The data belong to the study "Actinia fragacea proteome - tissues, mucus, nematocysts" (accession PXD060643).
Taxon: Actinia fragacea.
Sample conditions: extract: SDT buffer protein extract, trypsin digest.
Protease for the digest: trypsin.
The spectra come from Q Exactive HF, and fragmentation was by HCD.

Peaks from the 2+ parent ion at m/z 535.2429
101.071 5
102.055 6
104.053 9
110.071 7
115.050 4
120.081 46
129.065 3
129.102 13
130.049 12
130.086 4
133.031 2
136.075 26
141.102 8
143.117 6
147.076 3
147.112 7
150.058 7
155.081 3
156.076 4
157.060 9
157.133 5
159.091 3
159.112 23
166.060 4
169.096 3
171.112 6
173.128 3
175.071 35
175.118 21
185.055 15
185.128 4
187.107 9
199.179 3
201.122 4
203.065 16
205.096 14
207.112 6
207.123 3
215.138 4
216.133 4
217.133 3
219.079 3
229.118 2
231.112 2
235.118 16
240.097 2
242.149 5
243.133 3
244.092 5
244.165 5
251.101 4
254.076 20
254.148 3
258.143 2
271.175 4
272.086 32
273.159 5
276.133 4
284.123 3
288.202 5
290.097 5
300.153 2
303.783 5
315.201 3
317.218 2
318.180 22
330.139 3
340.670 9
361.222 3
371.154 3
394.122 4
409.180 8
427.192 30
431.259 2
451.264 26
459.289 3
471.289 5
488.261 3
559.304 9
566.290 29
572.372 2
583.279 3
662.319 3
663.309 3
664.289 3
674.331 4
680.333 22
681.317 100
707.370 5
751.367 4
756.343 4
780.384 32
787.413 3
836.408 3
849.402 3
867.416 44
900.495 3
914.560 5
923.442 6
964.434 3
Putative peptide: DSSVDDYLR
Probability: 0.99
Formula: C44H68N12O19
Monoisotopic mass: 1068.4724 Da
Precursor mass error: -1.0 ppm
Intensity explained: 47%
Precursor neutral mass: 1068.471 Da
Peptide ends: one end was not made by the enzyme
Residues whose order the peaks leave open: D1-S2
Annotation:
m/z 136.075: imm. Y
m/z 159.112: int. SV-CO
m/z 169.096: int. SV-H2O
m/z 175.071: a2
m/z 175.118: y1
m/z 185.055: b2-H2O
m/z 187.107: int. SV
m/z 203.065: b2
m/z 271.175: y2-NH3
m/z 272.086: b3-H2O
m/z 288.202: y2
m/z 290.097: b3
m/z 371.154: b4-H2O
m/z 394.122: int. DDY
m/z 451.264: y3
m/z 566.290: y4
m/z 663.309: y5-H2O
m/z 664.289: y5-NH3
m/z 681.317: y5
m/z 780.384: y6
m/z 849.402: y7-H2O
m/z 867.416: y7